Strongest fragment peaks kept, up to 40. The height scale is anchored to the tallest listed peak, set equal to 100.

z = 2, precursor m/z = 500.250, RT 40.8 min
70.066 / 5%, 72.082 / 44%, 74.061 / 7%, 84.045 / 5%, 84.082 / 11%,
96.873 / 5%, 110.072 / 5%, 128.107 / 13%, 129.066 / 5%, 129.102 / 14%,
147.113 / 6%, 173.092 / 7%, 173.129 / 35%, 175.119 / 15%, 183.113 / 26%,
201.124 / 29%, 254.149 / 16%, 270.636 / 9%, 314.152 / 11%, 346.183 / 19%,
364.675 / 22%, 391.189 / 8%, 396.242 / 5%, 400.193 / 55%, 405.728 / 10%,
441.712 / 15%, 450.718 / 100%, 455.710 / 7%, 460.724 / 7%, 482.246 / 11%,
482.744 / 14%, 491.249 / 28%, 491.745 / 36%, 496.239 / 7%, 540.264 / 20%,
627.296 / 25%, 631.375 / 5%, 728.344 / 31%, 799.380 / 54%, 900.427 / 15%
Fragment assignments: [(450.718, "y8++"), (400.193, "y7++"), (799.380, "y7"), (72.082, "immonium V"), (173.129, "a2"), (728.344, "y6"), (201.124, "b2"), (491.249, "precursor-H2O++"), (183.113, "b2-H2O"), (627.296, "y5"), (364.675, "y6++"), (540.264, "y4"), (346.183, "y3"), (254.149, "b3-H2O"), (441.712, "y8-H2O++"), (900.427, "y8"), (175.119, "y1"), (314.152, "y5++"), (270.636, "y4++"), (391.189, "y7-H2O++"), (74.061, "immonium T"), (173.092, "int TA"), (110.072, "immonium H")]
Candidates, best first:
1) VTATSH[Carbamidomethyl]GNR | medium, 75%
Precursor neutral mass: 998.485 Da

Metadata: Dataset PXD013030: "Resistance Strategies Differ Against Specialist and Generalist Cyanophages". Recorded for this sample: organism: Synechococcus; treatment: cyanophage infection. Peptides were generated by digestion with trypsin. Acquisition: HCD on Q Exactive.